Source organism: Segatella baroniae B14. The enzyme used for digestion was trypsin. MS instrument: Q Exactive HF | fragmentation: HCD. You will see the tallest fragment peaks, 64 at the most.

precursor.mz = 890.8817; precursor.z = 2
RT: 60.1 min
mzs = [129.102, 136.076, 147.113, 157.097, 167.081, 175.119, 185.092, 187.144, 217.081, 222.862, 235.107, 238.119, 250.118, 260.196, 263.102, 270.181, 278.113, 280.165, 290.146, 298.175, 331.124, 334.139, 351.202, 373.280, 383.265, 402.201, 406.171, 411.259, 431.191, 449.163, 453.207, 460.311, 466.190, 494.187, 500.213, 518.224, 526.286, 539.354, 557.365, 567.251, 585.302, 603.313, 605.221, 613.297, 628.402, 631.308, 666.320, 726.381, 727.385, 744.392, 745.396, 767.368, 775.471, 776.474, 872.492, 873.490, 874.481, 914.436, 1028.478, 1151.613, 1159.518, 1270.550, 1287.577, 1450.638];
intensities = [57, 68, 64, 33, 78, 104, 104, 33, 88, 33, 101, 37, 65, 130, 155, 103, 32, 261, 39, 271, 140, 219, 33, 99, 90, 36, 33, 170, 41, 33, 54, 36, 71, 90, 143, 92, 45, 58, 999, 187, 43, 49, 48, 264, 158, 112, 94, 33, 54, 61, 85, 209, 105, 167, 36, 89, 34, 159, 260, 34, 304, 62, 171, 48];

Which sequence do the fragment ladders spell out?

The precursor is at m/z 890.8817, its charge is 2+, and its neutral mass is 1779.749 Da.

Reading from the C-terminal end, the y series starts at water plus a proton (19.018):
y1 175.119: +156.101 = R
y2 290.146: +115.027 = D
y3 453.207: +163.061 = Y
y4 567.251: +114.044 = N
y5 666.320: +99.069 = V
y6 767.368: +101.048 = T
y7 914.436: +147.068 = F
y8 1028.478: +114.042 = N
y9 1159.518: +131.040 = M
y10 1287.577: +128.059 = Q
y11 1450.638: +163.061 = Y
Interval from the last y ion to the full peptide (MH+): 330.12 = a stretch that the mass alone does not identify

b-ion series, N-terminus onward, starting at 1.007 (a proton):
b2 217.081: +216.074 = a gap that fits D + T, or E + S (order open)
b3 331.124: +114.043 = N
b4 494.187: +163.063 = Y

These steps get as far as (216.074 Da)NYQMNFTVNYDR, leaving the gaps open.

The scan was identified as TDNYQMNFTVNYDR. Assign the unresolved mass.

TD weighs 216.075, for the gap of 216.074.
The peptide's calculated mass is 1779.752 Da.

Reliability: 0.99
What each peak is: imm(Y) (136.076); y1 (175.119); b2 (217.081); y2 (290.146); b3 (331.124); internal NYQ (406.171); y3 (453.207); a4 (466.190); b4 (494.187); y4 (567.251); b5-NH3 (605.221); y5 (666.320); y6 (767.368); y7 (914.436); y8 (1028.478); y9 (1159.518); y10-NH3 (1270.550); y10 (1287.577); y11 (1450.638)